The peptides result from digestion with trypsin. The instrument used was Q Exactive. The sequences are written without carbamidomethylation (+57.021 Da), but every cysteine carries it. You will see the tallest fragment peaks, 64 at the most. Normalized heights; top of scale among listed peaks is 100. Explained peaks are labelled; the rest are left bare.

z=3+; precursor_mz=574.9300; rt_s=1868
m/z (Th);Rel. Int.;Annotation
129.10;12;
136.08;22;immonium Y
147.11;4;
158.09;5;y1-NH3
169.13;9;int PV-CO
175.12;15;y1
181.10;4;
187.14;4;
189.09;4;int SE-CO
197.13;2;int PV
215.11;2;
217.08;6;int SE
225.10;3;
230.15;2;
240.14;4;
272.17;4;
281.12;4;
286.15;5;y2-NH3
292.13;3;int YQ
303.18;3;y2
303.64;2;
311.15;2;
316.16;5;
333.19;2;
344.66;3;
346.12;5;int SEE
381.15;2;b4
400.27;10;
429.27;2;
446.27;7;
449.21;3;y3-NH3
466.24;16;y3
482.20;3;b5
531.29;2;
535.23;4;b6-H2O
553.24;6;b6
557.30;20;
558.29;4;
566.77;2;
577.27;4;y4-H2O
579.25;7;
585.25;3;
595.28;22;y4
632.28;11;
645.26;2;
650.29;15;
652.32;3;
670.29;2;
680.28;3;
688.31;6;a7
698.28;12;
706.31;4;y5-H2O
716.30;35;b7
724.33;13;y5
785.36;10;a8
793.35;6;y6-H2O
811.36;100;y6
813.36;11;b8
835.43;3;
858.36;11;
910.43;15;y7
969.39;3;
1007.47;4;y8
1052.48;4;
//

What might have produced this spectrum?
GAN(deam)HTAYPVSEEYQR 0.90

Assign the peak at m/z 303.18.
The signal at m/z 303.18 is annotated y2: the last 2 residues (QR), charge 1+.

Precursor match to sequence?
From the calculated m/z, 574.9288, an error of +2.1 ppm follows.

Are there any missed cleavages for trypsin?
None.